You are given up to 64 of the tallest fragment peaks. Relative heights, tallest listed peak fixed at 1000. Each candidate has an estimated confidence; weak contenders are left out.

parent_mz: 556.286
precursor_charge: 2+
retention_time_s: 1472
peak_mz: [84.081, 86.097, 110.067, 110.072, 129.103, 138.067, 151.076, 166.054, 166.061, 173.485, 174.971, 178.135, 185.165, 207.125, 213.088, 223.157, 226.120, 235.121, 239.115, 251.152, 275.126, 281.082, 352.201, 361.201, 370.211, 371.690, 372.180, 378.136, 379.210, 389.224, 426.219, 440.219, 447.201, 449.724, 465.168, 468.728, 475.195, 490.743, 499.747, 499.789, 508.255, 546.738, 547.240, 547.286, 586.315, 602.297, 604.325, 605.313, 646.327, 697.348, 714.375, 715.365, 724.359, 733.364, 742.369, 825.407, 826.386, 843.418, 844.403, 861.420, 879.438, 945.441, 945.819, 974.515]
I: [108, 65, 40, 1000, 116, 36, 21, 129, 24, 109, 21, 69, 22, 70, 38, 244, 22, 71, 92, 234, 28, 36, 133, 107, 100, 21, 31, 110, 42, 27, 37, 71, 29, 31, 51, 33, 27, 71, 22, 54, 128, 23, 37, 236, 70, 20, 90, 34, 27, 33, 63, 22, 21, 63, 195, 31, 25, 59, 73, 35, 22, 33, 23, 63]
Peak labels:
y3 +HTL 370.211
y5 +PH 604.325
y6 +E 733.364
y7 +Q 861.420
y8 +L 974.515
b2 +HL 251.152
b3 +Q 379.210
b4 +E 508.255
b5 +P 605.313
b6 +H 742.369
b6++ 371.690
b7 +H 879.438
b7++ 440.219
b8++ +T 490.743
y3-H2O 352.201
y5-H2O 586.315
y6-H2O 715.365
y7-H2O 843.418
y7-NH3 844.403
b3-H2O 361.201
b6-H2O 724.359
a2 223.157
a6 714.375
p-H2O++ 547.286
internal PH-CO 207.125
internal PH 235.121
internal HT 239.115
internal HH 275.126
internal PHH 372.180
imm. L/I 86.097
imm. H 110.072
Candidate sequences:
1. HLQEPHHTL (99%)
Chemical formula: C49H74N16O14 | Bonds covered: 8 of 8

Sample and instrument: This sample is of Homo sapiens origin. Sample conditions: run type: fraction series; strain: SK-N-MC expressing HLA-A*02:01; material: cells; health: Ewing sarcoma; treatment: interferon gamma; dose: 100 IU/mL; time: 24 h; extract: HLA class I peptides (bb7.2 immunoprecipitation); fraction: 2. Protease digestion: not performed. Spectra from Orbitrap Fusion, fragmentation method HCD.